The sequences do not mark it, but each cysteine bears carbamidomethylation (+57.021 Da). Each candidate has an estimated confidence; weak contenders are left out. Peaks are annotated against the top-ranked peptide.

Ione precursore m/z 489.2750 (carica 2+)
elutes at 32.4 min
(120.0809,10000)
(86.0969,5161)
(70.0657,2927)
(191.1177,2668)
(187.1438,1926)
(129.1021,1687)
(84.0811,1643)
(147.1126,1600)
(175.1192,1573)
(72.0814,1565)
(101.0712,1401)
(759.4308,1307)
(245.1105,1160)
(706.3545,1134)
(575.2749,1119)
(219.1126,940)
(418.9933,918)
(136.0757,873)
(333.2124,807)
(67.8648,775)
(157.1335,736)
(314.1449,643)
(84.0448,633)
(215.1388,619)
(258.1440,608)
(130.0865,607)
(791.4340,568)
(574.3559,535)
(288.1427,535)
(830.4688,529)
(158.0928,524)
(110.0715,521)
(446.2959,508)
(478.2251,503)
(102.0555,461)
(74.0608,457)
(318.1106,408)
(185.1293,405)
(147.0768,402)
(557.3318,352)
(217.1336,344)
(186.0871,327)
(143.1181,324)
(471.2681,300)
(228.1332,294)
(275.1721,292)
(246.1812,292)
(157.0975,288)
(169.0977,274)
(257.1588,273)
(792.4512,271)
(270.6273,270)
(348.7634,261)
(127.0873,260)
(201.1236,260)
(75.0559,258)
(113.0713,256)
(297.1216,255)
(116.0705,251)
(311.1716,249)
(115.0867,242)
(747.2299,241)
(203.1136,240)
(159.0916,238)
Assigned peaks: 72.0814 -> imm(V) | 84.0448 -> imm(Q-NH3) | 84.0811 -> imm(K-NH3) | 86.0969 -> imm(L/I) | 101.0712 -> imm(Q) | 120.0809 -> imm(F) | 129.1021 -> y1-H2O | 130.0865 -> y1-NH3 | 147.1126 -> y1 | 158.0928 -> internal-GQ-CO | 186.0871 -> internal-GQ | 191.1177 -> a2 | 201.1236 -> internal-LS | 215.1388 -> y4-NH3^2+ | 219.1126 -> b2 | 246.1812 -> y2 | 314.1449 -> internal-GQQ | 333.2124 -> y3 | 446.2959 -> y4 | 557.3318 -> y5-NH3 | 574.3559 -> y5 | 759.4308 -> y7 | 830.4688 -> y8
Top candidate: FAGQQLSVK, probability 0.99
Mods: none | Formula: C44H72N12O13 | Calculated mass: 976.5342 Da | Share of listed intensity explained: 59% | Bonds covered: 7 of 8 | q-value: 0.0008 | Residues whose order the peaks leave open: G3-Q4

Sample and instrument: The proteins were cleaved with trypsin. MS/MS on Q Exactive, fragmentation by HCD.